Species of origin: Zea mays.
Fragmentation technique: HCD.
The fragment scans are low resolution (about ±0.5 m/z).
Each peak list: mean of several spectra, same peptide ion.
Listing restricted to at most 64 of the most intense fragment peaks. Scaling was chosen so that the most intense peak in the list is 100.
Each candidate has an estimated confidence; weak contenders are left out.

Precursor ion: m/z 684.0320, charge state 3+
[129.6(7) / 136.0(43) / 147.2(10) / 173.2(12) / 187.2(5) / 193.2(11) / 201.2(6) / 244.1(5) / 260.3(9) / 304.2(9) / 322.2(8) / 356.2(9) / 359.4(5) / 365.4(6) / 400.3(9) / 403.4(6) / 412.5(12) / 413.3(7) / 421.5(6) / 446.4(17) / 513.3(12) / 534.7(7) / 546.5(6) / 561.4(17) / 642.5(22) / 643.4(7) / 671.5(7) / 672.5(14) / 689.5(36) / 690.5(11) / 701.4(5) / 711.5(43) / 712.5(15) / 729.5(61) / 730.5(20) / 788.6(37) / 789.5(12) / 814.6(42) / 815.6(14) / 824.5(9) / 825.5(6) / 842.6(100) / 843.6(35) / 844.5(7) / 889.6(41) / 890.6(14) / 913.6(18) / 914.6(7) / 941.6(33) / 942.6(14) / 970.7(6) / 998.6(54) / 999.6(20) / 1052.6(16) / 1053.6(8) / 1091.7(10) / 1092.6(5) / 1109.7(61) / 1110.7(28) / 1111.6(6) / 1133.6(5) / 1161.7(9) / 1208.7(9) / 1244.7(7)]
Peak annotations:
mz,ion
842.6,b7
1109.7,y10
729.5,b6
998.6,b9
711.5,b6-H2O
814.6,a7
889.6,y8
788.6,y7
689.5,y6
843.6,b7 13C
941.6,b8
1110.7,y10 13C
642.5,b5
730.5,b6 13C
999.6,b9 13C
913.6,a8
446.4,y4
561.4,y5
1052.6,y9
672.5,y6-NH3 or b12-H2O++
942.6,b8 13C
513.3,b4
789.5,y7 13C
690.5,y6 13C
1091.7,y10-H2O
147.2,y1
1208.7,y11
260.3,y2
1161.7,b10
824.5,b7-H2O
400.3,b3
1053.6,y9 13C
643.4,b5 13C
671.5,y6-H2O
1244.7,b11-H2O
546.5,y10-H2O++
365.4,b6++
701.4,a6
1092.6,y10-H2O 13C
359.4,y3
Suggested sequence: RNELESLVGYTVQDSVLK [99%]
Cleavages seen: 15 of 17
Residues whose order the peaks leave open: R1-E3